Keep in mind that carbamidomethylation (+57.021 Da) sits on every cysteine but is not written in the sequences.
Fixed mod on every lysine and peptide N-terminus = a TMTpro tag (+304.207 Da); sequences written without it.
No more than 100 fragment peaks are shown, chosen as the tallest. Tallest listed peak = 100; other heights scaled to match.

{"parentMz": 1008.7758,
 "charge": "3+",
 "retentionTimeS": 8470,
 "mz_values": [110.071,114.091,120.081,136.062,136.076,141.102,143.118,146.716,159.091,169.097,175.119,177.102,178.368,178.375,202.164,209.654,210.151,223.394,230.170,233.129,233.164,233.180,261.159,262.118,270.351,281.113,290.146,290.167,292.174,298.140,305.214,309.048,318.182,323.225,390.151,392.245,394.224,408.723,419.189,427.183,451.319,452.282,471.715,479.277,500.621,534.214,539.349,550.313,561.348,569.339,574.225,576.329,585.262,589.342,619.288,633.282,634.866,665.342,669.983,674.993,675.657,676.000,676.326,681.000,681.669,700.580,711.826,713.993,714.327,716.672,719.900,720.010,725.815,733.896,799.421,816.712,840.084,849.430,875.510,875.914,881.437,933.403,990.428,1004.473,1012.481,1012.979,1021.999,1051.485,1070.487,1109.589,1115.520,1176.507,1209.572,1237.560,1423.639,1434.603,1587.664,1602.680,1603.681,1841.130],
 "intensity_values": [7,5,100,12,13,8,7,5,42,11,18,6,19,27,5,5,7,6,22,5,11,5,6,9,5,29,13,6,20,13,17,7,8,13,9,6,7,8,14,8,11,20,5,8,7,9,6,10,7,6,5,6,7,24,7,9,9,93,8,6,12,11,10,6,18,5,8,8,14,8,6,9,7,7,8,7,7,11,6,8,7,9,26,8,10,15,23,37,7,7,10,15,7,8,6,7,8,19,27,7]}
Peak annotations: 175.119 y1; 290.146 y2; 419.189 y3; 534.214 y4; 633.282 y5; 933.403 y7; 990.428 y8; 1176.507 y9; 1434.603 y11; 1602.680 y13; 392.245 b1; 479.277 b2; 550.313 b3; 665.342 b4; 849.430 b6; 1051.485 b8; 1237.560 b9; 1209.572 a9; 298.140 internal-PAE; 427.183 internal-PAEE; 159.091 immonium W; 305.214 intact tag; 1603.681 y13 iso1
Likeliest peptide: SSADPSSDWNAPAEEWGNWVDEDR 99%
Modified residues: only the fixed ones
Elemental formula: C124[13C]7H183N33[15N]2O48
Theoretical neutral mass: 3023.3130 Da
Precursor mass error: -2.5 ppm
Cleavages seen: 17 of 23
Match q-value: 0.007
Specificity: one end was not made by the enzyme

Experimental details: Source organism: Mus musculus. Sample conditions: material: pancreas tissue; extract: phosphopeptide enrichment (Fe-NTA). Enzyme: trypsin. Precursors were fragmented using HCD; instrument: Orbitrap Fusion Lumos.